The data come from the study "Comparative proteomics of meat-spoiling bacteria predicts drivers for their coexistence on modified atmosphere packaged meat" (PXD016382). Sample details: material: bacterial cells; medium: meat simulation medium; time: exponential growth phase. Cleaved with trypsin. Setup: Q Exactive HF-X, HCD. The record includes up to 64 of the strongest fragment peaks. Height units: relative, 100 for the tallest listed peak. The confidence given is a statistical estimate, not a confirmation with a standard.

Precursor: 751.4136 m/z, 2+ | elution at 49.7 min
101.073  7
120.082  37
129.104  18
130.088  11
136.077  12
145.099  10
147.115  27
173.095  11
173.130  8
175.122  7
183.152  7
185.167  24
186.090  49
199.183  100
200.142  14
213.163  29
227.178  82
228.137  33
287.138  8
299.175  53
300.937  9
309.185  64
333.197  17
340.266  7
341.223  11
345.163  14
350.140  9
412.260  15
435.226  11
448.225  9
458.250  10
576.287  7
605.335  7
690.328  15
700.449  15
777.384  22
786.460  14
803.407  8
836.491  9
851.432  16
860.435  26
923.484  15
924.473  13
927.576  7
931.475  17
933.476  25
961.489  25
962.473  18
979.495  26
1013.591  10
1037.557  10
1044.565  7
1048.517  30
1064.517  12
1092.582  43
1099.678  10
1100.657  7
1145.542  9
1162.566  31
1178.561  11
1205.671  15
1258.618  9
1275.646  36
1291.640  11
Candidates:
1. IILNSTGLNQDWK: 0.99
Mods: none | Calculated mass: 1500.7936 Da | Cleavages seen: 11 of 12 | Observed mass: 1500.813 Da | Specificity: one end was not made by the enzyme | Order not fixed by the main ion series: none
Peak annotations:
101.073  7 Imm-Q
120.082  37 ?
129.104  18 y1-H2O
130.088  11 y1-NH3
136.077  12 ?
145.099  10 ?
147.115  27 y1
173.095  11 ?
173.130  8 ?
175.122  7 ?
183.152  7 ?
185.167  24 ?
186.090  49 ?
199.183  100 a2
200.142  14 ?
213.163  29 ?
227.178  82 b2
228.137  33 ?
287.138  8 ?
299.175  53 ?
300.937  9 ?
309.185  64 ?
333.197  17 y2
340.266  7 b3
341.223  11 internal ILN
345.163  14 ?
350.140  9 ?
412.260  15 ?
435.226  11 ?
448.225  9 y3
458.250  10 ?
576.287  7 y4
605.335  7 ?
690.328  15 y5
700.449  15 ?
777.384  22 ?
786.460  14 ?
803.407  8 y6
836.491  9 ?
851.432  16 ?
860.435  26 y7
923.484  15 ?
924.473  13 ?
927.576  7 ?
931.475  17 ?
933.476  25 ?
961.489  25 y8
962.473  18 ?
979.495  26 ?
1013.591  10 ?
1037.557  10 ?
1044.565  7 ?
1048.517  30 y9
1064.517  12 ?
1092.582  43 ?
1099.678  10 ?
1100.657  7 ?
1145.542  9 y10-NH3
1162.566  31 y10
1178.561  11 ?
1205.671  15 ?
1258.618  9 y11-NH3
1275.646  36 y11
1291.640  11 ?